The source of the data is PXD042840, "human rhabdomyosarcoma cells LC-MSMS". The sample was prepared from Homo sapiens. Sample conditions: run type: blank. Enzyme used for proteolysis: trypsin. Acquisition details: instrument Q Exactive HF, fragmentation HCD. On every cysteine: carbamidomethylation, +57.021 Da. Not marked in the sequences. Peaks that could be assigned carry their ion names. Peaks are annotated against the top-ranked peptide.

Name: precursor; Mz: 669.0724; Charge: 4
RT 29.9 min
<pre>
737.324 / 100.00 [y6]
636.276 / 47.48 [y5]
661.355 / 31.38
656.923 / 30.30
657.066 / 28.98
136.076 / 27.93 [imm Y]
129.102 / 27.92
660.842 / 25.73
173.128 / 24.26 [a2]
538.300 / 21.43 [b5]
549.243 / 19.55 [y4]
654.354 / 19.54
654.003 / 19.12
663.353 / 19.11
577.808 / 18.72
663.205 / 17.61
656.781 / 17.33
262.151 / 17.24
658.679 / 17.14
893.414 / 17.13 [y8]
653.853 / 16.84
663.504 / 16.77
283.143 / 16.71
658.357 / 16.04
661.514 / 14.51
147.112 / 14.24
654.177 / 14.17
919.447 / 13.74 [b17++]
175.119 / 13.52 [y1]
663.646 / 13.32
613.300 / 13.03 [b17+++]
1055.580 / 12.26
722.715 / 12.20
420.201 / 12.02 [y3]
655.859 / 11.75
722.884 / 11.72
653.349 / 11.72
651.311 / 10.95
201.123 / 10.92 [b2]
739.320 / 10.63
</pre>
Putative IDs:
#1 SLSHLPLHSSKEDAYDGVTSENMR	0.90
Theoretical neutral mass: 2672.2500 Da
Error: +3.9 ppm
Intensity explained: 39%
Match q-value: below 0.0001